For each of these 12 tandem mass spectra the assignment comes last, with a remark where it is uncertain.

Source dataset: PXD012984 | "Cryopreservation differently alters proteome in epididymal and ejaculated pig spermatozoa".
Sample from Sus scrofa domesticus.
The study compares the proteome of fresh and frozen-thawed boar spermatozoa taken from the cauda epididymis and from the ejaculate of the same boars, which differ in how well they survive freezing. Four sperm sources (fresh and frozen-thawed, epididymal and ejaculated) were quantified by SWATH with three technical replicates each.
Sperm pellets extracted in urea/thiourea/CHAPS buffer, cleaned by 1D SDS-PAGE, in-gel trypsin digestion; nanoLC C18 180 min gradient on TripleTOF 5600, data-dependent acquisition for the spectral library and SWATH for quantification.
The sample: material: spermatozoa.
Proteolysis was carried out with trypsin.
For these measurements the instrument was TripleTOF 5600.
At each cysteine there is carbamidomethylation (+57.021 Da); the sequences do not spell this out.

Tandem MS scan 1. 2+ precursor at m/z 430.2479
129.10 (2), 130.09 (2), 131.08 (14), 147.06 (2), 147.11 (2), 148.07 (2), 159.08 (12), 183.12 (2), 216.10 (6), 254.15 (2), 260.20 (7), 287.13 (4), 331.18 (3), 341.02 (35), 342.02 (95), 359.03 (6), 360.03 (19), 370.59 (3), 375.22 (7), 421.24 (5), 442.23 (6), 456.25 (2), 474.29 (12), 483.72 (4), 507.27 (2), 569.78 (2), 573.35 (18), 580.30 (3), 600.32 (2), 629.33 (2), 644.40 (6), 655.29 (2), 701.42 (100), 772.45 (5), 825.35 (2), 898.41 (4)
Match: SAQEAILK - moderate, 75%
Fragment ions:
129.10 2 y1-H2O
130.09 2 y1-NH3
131.08 14 a2
147.06 2 unknown
147.11 2 y1
148.07 2 unknown
159.08 12 b2
183.12 2 unknown
216.10 6 unknown
254.15 2 unknown
260.20 7 y2
287.13 4 b3
331.18 3 unknown
341.02 35 unknown
342.02 95 unknown
359.03 6 unknown
360.03 19 unknown
370.59 3 unknown
375.22 7 unknown
421.24 5 precursor-H2O^2+
442.23 6 int. QEAI
456.25 2 unknown
474.29 12 unknown
483.72 4 unknown
507.27 2 unknown
569.78 2 unknown
573.35 18 y5
580.30 3 unknown
600.32 2 unknown
629.33 2 unknown
644.40 6 unknown
655.29 2 unknown
701.42 100 y6
772.45 5 y7
825.35 2 unknown
898.41 4 unknown

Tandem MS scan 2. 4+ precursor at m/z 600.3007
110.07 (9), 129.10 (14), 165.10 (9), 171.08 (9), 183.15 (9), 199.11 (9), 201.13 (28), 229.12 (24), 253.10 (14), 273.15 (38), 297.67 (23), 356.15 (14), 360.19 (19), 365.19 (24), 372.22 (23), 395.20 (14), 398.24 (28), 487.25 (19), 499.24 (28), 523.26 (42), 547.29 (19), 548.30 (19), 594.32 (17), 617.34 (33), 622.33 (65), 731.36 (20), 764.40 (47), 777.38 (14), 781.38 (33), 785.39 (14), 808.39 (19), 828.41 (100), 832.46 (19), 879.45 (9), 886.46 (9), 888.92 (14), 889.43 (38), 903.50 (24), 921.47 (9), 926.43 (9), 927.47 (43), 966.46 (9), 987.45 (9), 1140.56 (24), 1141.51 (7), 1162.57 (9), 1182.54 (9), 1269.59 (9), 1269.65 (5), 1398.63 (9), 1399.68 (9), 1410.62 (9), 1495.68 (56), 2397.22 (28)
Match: no peptide assigned

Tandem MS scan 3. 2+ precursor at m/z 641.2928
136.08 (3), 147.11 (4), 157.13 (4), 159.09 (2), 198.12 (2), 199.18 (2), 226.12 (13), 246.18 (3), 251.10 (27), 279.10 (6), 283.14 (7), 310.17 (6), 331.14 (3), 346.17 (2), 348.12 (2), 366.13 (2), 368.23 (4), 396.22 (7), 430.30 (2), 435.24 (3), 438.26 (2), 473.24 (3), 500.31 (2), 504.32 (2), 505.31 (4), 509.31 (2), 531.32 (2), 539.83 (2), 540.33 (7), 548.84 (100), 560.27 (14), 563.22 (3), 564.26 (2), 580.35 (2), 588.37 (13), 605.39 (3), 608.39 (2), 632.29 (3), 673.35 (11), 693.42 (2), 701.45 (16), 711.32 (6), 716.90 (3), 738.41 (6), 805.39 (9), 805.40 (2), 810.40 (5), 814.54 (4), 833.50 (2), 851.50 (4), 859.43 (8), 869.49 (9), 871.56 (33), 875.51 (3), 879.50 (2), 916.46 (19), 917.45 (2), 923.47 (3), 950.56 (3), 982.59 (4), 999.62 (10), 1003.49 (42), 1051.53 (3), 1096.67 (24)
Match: no reliable match

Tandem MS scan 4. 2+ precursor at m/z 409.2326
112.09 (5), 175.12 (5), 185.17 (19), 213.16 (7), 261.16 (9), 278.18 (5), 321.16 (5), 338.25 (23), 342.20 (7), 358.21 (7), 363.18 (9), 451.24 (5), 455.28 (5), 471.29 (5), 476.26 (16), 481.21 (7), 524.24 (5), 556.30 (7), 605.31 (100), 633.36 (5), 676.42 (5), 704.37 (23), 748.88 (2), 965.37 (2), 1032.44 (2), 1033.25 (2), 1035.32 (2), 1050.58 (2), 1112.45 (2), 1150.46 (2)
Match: IVELMGR - high, 90%
Fragment ions:
112.09 5 imm R-NH3
175.12 5 y1
185.17 19 a2
213.16 7 unknown
261.16 9 unknown
278.18 5 unknown
321.16 5 unknown
338.25 23 unknown
342.20 7 b3
358.21 7 unknown
363.18 9 y3
451.24 5 unknown
455.28 5 b4
471.29 5 unknown
476.26 16 y4
481.21 7 unknown
524.24 5 unknown
556.30 7 unknown
605.31 100 y5
633.36 5 unknown
676.42 5 unknown
704.37 23 y6
748.88 2 unknown
965.37 2 unknown
1032.44 2 unknown
1033.25 2 unknown
1035.32 2 unknown
1050.58 2 unknown
1112.45 2 unknown
1150.46 2 unknown

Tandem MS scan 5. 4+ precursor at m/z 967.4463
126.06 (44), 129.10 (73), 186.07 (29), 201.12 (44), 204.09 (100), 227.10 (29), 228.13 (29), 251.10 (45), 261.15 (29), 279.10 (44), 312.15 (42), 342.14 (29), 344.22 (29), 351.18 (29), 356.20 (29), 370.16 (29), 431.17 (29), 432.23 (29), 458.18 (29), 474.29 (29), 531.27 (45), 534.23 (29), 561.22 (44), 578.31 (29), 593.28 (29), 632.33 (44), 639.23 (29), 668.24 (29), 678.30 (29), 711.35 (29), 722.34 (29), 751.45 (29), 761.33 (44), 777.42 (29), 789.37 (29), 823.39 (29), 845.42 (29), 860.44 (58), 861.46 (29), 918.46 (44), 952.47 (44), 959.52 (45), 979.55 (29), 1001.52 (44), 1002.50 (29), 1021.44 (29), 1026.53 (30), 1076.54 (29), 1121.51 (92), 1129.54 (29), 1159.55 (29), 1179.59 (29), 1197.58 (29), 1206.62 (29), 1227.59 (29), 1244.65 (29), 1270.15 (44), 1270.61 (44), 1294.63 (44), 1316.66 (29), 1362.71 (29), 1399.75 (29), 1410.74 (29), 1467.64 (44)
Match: no confident match

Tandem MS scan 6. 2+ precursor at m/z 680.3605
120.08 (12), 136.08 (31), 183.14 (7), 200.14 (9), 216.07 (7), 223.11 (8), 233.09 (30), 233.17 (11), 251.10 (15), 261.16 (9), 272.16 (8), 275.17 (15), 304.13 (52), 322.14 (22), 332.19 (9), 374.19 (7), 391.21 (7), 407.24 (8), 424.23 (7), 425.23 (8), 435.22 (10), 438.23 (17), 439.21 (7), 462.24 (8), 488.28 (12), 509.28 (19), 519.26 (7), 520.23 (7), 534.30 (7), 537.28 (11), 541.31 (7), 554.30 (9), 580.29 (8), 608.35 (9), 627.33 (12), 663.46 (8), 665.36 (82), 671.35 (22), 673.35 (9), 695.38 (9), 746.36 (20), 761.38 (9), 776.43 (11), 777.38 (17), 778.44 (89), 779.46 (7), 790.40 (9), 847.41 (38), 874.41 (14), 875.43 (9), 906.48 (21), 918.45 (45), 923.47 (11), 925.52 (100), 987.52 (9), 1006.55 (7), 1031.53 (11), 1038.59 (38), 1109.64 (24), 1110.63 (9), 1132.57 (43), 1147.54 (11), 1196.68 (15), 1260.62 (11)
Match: QVTLAGYGFTFR - moderate, 80%
Fragment ions:
120.08 12 imm F
136.08 31 imm Y
183.14 7 unknown
200.14 9 a2
216.07 7 unknown
223.11 8 unknown
233.09 30 unknown
233.17 11 unknown
251.10 15 unknown
261.16 9 unknown
272.16 8 unknown
275.17 15 unknown
304.13 52 unknown
322.14 22 unknown
332.19 9 unknown
374.19 7 unknown
391.21 7 unknown
407.24 8 unknown
424.23 7 unknown
425.23 8 b4-NH3
435.22 10 unknown
438.23 17 unknown
439.21 7 unknown
462.24 8 unknown
488.28 12 unknown
509.28 19 unknown
519.26 7 unknown
520.23 7 unknown
534.30 7 unknown
537.28 11 unknown
541.31 7 unknown
554.30 9 unknown
580.29 8 unknown
608.35 9 unknown
627.33 12 y5
663.46 8 unknown
665.36 82 unknown
671.35 22 precursor-H2O^2+
673.35 9 unknown
695.38 9 unknown
746.36 20 unknown
761.38 9 unknown
776.43 11 unknown
777.38 17 unknown
778.44 89 unknown
779.46 7 unknown
790.40 9 b8
847.41 38 y7
874.41 14 unknown
875.43 9 unknown
906.48 21 unknown
918.45 45 y8
923.47 11 unknown
925.52 100 unknown
987.52 9 unknown
1006.55 7 unknown
1031.53 11 y9
1038.59 38 unknown
1109.64 24 unknown
1110.63 9 unknown
1132.57 43 y10
1147.54 11 unknown
1196.68 15 unknown
1260.62 11 unknown

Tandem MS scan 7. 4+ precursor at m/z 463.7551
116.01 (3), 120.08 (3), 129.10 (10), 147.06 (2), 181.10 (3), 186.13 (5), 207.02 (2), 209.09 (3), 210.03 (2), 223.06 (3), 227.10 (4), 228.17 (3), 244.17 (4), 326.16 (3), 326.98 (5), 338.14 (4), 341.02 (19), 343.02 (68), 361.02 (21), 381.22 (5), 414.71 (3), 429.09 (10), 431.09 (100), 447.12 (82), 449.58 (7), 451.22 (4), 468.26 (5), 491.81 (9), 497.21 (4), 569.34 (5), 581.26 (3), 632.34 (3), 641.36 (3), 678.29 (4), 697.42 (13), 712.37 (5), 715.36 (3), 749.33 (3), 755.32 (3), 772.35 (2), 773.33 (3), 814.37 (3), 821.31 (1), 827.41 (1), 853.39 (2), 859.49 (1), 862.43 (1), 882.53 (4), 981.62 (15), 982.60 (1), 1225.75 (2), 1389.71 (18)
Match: QPELCSGVVGKPEVKPK - high, 90%
Fragment ions:
116.01 3 unknown
120.08 3 unknown
129.10 10 y1-H2O
147.06 2 unknown
181.10 3 unknown
186.13 5 unknown
207.02 2 unknown
209.09 3 b2-NH3
210.03 2 unknown
223.06 3 unknown
227.10 4 unknown
228.17 3 unknown
244.17 4 y2
326.16 3 unknown
326.98 5 unknown
338.14 4 b3-NH3
341.02 19 unknown
343.02 68 unknown
361.02 21 unknown
381.22 5 unknown
414.71 3 unknown
429.09 10 unknown
431.09 100 unknown
447.12 82 unknown
449.58 7 unknown
451.22 4 b4-NH3
468.26 5 unknown
491.81 9 unknown
497.21 4 unknown
569.34 5 y11^2+
581.26 3 unknown
632.34 3 unknown
641.36 3 unknown
678.29 4 unknown
697.42 13 y6
712.37 5 unknown
715.36 3 unknown
749.33 3 unknown
755.32 3 unknown
772.35 2 unknown
773.33 3 unknown
814.37 3 unknown
821.31 1 unknown
827.41 1 unknown
853.39 2 b8-H2O
859.49 1 unknown
862.43 1 unknown
882.53 4 y8
981.62 15 y9
982.60 1 unknown
1225.75 2 unknown
1389.71 18 unknown

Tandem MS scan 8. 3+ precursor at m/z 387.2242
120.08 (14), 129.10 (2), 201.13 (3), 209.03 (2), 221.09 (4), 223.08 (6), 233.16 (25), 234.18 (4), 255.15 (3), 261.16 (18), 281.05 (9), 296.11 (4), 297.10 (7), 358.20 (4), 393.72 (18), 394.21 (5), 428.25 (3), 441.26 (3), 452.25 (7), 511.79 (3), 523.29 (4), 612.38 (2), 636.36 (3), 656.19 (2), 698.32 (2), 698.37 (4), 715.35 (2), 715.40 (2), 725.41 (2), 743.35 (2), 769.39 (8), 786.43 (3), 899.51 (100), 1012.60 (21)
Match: FLIATGERPR - high, 85%
Fragment ions:
120.08 14 imm F
129.10 2 unknown
201.13 3 unknown
209.03 2 unknown
221.09 4 unknown
223.08 6 unknown
233.16 25 a2
234.18 4 unknown
255.15 3 y2-NH3
261.16 18 b2
281.05 9 unknown
296.11 4 unknown
297.10 7 unknown
358.20 4 y6^2+
393.72 18 y7^2+
394.21 5 unknown
428.25 3 unknown
441.26 3 y8-H2O^2+
452.25 7 unknown
511.79 3 unknown
523.29 4 unknown
612.38 2 unknown
636.36 3 unknown
656.19 2 unknown
698.32 2 unknown
698.37 4 y6-NH3
715.35 2 unknown
715.40 2 unknown
725.41 2 unknown
743.35 2 unknown
769.39 8 y7-NH3
786.43 3 y7
899.51 100 y8
1012.60 21 y9

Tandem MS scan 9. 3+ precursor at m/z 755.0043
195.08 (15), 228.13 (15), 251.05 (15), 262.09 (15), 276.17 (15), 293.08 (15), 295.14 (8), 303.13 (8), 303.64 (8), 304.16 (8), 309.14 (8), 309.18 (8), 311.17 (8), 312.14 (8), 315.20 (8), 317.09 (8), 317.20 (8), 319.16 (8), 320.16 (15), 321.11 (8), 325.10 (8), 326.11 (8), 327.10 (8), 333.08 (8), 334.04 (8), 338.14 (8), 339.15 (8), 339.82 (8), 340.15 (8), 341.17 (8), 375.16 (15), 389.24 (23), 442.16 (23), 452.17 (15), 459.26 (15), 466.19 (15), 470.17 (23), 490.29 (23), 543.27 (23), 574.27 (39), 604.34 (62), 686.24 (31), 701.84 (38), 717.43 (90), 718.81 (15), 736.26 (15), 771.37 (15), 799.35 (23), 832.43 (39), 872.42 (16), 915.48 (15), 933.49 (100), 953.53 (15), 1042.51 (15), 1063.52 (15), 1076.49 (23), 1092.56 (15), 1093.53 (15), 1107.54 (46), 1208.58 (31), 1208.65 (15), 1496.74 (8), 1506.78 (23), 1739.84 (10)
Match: not identified

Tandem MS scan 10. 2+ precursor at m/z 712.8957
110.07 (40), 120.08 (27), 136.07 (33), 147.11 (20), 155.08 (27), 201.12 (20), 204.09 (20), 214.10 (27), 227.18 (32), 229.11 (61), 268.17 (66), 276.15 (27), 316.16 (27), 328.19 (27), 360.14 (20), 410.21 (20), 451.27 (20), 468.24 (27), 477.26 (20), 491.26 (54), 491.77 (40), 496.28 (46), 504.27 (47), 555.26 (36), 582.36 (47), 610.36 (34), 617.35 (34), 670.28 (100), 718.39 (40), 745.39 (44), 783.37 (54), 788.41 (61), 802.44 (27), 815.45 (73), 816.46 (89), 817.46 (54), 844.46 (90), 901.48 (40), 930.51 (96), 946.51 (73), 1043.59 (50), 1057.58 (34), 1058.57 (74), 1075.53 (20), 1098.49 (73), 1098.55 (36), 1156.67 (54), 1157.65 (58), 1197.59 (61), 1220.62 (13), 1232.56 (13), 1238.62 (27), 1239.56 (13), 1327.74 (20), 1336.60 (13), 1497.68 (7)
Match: unidentified

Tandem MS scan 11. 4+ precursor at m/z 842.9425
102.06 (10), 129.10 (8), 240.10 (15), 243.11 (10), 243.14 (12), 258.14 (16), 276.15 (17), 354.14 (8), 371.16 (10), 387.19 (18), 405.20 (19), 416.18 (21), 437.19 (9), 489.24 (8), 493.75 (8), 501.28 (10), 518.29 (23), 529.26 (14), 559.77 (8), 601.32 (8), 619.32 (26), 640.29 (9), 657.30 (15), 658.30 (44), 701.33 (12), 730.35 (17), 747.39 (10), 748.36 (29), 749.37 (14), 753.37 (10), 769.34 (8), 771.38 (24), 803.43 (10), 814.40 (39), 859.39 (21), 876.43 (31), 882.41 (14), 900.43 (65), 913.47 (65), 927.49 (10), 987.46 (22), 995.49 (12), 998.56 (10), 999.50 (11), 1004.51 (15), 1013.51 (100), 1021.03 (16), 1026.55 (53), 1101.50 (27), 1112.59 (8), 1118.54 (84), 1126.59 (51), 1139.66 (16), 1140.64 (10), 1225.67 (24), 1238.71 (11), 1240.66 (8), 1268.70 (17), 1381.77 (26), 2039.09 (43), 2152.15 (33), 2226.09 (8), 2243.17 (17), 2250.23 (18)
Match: none found

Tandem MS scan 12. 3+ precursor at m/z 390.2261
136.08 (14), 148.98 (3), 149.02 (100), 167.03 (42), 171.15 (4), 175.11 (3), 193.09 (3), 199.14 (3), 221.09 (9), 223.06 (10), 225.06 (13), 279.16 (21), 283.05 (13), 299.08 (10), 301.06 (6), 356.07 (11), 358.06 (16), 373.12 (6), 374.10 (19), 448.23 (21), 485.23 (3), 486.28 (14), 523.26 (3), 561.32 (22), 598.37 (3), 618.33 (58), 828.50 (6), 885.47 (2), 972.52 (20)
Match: not identified